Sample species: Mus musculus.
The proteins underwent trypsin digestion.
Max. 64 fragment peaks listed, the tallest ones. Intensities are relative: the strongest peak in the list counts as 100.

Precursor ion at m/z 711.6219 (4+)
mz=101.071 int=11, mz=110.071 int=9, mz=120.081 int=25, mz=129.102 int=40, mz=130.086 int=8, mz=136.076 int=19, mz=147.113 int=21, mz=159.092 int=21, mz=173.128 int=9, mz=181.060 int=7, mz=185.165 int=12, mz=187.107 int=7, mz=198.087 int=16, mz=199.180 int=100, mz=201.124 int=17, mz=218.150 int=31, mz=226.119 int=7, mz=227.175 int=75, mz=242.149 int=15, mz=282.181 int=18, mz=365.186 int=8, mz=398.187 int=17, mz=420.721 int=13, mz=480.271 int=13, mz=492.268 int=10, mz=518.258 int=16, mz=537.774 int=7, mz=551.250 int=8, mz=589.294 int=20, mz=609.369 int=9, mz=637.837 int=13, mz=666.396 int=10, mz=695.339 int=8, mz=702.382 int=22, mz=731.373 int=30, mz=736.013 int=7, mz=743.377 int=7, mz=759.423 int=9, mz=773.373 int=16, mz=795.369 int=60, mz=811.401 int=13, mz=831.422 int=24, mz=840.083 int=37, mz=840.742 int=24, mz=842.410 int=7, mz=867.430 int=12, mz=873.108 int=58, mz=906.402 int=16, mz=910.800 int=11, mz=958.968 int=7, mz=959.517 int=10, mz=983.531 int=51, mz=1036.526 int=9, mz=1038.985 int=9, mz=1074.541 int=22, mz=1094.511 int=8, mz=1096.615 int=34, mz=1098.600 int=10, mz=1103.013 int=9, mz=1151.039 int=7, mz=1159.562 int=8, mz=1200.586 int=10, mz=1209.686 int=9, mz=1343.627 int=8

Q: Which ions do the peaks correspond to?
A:
147.11 y1 +K
218.15 y2 +A
518.26 y5 +GQD
589.29 y6 +A
702.38 y7 +L
831.42 y8 +E
959.52 y9 +K
1074.54 y10 +D
537.77 y10++
637.84 y12++ +TV
695.34 y13++ +D
1038.99 y19++
1103.01 y20++ +Q
1159.56 y21++ +L
773.37 y21+++
840.08 y23+++ +SL
873.11 y24+++ +V
910.80 y25+++ +L
227.18 b2 +IL
129.10 y1-H2O
130.09 y1-NH3
201.12 y2-NH3
1094.51 y20-NH3++
1151.04 y21-NH3++
199.18 a2
187.11 int VS
242.15 int LQ
101.07 Q immonium

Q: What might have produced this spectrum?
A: ILVSLLQASRDEEDTVDKELAGQDAK 99%
Likely also present: KGPNIVGPYGILQPFADAM[Oxidation]K (3+), giving y3 365.19, y5 551.25, b6 609.37, b7 666.40, y7 795.37, b10 983.53, b11 1096.62